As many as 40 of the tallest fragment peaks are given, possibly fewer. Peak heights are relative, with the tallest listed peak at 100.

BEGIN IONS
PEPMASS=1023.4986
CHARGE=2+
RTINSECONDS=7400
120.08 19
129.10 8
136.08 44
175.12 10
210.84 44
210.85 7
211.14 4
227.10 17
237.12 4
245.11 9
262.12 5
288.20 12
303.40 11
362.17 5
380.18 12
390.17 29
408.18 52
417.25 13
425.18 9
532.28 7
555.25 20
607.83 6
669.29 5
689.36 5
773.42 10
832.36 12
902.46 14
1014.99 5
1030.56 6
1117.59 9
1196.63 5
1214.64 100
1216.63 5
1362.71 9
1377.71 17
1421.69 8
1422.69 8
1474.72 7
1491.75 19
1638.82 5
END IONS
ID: (+42.01)-TTYFNYPSKELQDELR (99%)
Modified residues: acetylation on the N-terminus
Theoretical neutral mass: 2044.9742 Da
Mass error: +4.1 ppm
Matched intensity: 81%
Bonds covered: 13 of 15
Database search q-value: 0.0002
Observed mass: 2044.983 Da
Stretches of unproven order: T1-T2, L11-Q12
Annotation: 175.12: y1 +R, 288.20: y2 +L, 417.25: y3 +E, 532.28: y4 +D, 773.42: y6 +LQ, 902.46: y7 +E, 1030.56: y8 +K, 1117.59: y9 +S, 1214.64: y10 +P, 607.83: y10²⁺, 1377.71: y11 +Y, 689.36: y11²⁺, 1491.75: y12 +N, 1638.82: y13 +F, 245.11: b2 +(+42.01)-TT, 408.18: b3 +Y, 555.25: b4 +F, 669.29: b5 +N, 832.36: b6 +Y, 1196.63: y10-H2O, 1474.72: y12-NH3, 227.10: b2-H2O, 390.17: b3-H2O, 380.18: a3, 1014.99: precursor-NH3²⁺, 262.12: FN internal, 425.18: YFN internal, 120.08: F immonium, 136.08: Y immonium

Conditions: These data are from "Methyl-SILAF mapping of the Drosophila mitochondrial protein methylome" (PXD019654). organism=Drosophila melanogaster. Digested with trypsin. Fragmentation: HCD.